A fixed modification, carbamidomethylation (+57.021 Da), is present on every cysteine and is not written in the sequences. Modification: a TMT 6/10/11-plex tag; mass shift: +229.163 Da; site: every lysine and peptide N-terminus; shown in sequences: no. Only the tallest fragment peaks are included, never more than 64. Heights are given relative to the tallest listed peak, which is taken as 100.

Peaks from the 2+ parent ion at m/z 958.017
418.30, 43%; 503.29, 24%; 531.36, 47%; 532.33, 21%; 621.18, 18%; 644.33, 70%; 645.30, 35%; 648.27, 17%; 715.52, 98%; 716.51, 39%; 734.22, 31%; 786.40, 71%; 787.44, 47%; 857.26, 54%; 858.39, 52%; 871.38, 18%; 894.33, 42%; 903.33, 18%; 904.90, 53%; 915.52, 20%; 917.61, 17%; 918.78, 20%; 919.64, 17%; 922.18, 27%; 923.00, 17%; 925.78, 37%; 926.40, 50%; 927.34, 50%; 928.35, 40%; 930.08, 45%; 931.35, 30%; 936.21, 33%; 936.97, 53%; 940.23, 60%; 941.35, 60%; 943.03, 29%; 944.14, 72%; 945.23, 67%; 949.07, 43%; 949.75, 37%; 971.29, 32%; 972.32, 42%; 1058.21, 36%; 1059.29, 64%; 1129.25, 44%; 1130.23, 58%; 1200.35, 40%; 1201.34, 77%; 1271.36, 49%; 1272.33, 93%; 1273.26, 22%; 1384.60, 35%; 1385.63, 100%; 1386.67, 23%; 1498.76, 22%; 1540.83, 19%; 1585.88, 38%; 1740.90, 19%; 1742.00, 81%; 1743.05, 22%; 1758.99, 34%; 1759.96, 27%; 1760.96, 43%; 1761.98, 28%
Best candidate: TSILAAANPISGHYDR - 0.99
PTMs: only the fixed ones; Theoretical neutral mass: 1914.0162 Da; Species: Homo sapiens
What each peak is: 715.52 is b5, 944.14 is y8, 786.40 is b6, 644.33 is b4, 857.26 is b7, 1271.36 is y12, 531.36 is b3, 787.44 is b6 isotope, 1129.25 is y10, 949.07 is parent-H2O++, 418.30 is b2, 1200.35 is y11, 716.51 is b5 isotope, 1058.21 is y9, 645.30 is b4 isotope, 1384.60 is y13, 971.29 is b8, 734.22 is y6, 503.29 is a3, 532.33 is b3 isotope, 1740.90 is b15

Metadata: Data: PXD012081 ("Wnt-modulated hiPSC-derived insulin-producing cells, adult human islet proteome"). Taxonomy: Homo sapiens. Conditions of this sample: run type: fraction series; material: hiPSC-derived pancreatic endocrine cells and adult pancreatic islets (mixed in TMT pool); extract: basic pH reversed-phase peptide fraction. The digestion used trypsin. Fragment spectra were generated by CID and measured on Orbitrap Fusion. MS2 resolution: low (0.5 m/z tolerance).